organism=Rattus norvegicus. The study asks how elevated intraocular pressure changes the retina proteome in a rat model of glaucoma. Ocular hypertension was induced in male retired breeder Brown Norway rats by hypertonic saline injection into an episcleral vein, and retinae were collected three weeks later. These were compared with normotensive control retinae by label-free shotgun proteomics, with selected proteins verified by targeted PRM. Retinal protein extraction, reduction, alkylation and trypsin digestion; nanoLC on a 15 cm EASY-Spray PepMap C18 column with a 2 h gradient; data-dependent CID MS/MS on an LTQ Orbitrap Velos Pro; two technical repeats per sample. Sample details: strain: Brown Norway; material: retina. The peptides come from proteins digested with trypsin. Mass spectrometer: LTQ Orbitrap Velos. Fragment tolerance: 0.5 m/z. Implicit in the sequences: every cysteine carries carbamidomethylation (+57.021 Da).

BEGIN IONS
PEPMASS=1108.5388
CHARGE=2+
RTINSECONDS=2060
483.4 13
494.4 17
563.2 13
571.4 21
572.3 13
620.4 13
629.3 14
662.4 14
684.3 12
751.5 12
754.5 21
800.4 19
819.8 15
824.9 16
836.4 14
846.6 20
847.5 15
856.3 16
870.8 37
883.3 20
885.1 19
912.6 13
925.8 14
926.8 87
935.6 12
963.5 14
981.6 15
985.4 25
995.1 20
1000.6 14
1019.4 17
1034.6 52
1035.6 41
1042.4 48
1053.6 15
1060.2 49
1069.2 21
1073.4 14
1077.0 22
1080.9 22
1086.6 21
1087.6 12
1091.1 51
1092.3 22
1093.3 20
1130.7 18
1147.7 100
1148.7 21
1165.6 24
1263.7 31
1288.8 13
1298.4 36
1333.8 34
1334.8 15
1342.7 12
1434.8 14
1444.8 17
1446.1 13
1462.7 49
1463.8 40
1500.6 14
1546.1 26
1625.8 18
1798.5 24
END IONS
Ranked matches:
1. LAYENYEADLSTFQGPGGKR: strong, 90%
Mods: none
Calculated mass: 2215.0546 Da
Precursor error: +3.8 ppm
Cleavages seen: 8 of 19
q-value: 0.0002
From protein: Isoform 2 of C-terminal-binding protein 2 (Ctbp2, Q9EQH5-2)
Residues: 262-281
Organism: Rattus norvegicus
Observed mass: 2215.063 Da
Order not shown by the fragments: L1-E4, A8-D9, S11-T12, F13-Q14, G15-R20
Assigned peaks:
571.4 → y_6
846.6 → y_8
1034.6 → y_10
1147.7 → y_11
1333.8 → y_13
1462.7 → y_14
1625.8 → y_15
870.8 → y_16++
754.5 → b_6
883.3 → b_7
1069.2 → b_9
1165.6 → b_10-NH3
1500.6 → b_13-NH3
563.2 → a_5
1035.6 → y_10 isotope
1148.7 → y_11 isotope
1334.8 → y_13 isotope
1463.8 → y_14 isotope